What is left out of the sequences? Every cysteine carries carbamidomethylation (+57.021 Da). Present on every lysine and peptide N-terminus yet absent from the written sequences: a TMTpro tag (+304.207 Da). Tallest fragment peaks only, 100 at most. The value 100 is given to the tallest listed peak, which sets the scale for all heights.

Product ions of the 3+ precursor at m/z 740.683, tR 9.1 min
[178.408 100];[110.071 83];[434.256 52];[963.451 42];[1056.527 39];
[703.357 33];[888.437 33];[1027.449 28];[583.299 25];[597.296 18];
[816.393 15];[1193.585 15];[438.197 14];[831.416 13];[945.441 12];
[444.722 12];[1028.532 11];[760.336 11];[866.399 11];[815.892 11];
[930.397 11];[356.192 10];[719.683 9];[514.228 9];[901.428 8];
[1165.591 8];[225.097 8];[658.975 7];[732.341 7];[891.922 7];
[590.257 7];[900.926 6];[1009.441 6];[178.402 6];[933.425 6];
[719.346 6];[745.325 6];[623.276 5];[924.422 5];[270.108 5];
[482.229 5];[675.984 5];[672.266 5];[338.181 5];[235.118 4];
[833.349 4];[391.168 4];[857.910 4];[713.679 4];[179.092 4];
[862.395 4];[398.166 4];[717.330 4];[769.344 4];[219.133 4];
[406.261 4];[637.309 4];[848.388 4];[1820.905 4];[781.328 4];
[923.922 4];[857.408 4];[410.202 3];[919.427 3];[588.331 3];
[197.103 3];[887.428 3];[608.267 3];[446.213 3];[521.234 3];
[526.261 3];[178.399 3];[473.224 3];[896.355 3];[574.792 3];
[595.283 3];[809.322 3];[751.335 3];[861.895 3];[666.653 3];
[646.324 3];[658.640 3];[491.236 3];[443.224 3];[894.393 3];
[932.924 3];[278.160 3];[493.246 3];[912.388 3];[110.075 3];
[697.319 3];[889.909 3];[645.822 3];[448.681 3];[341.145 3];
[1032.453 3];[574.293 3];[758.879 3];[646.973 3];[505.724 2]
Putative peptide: EPGDQGPAHPPGADM[+15.9949]SHSL
Certainty: 99%
Mods: oxidation on M15
Cleavages seen: 13 of 18
Neutral mass: 2219.027 Da
Order taken from the database: P2-G3, P7-A8, G12-D14, S18-L19
What each peak is:
  110.071 immonium H
  197.103 int. SH-CO
  219.133 y2
  225.097 int. SH
  235.118 int. HP
  270.108 int. PGD
  338.181 y3-H2O
  341.145 int. PGAD
  356.192 y3
  398.166 int. PGDQ
  406.261 a1
  434.256 b1
  438.197 int. PPGAD
  443.224 y4
  482.229 y10-CH4SO(2+)
  514.228 y10(2+)
  526.261 y5-CH4SO
  588.331 b3
  590.257 y5
  597.296 b9(2+)
  637.309 b10-NH3(2+)
  645.822 b10(2+)
  646.324 b10(2+) iso1
  703.357 b4
  719.346 prec-CH4SO(3+)
  719.683 prec-CH4SO(3+) iso1
  769.344 y8-CH4SO
  815.892 b14(2+)
  816.393 b14(2+) iso1
  831.416 b5
  833.349 y8
  866.399 y9-CH4SO
  888.437 b6
  912.388 y9-H2O
  923.922 b16-H2O(2+)
  924.422 b16-H2O(2+) iso1
  930.397 y9
  932.924 b16(2+)
  933.425 b16(2+) iso1
  963.451 y10-CH4SO
  1009.441 y10-H2O
  1027.449 y10
  1028.532 a8
  1056.527 b8
  1165.591 a9
  1193.585 b9

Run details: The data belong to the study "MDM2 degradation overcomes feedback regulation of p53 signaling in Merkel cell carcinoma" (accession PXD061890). Sample origin: Homo sapiens. Protease used: trypsin. Fragmentation by HCD; spectra measured on Orbitrap Fusion Lumos.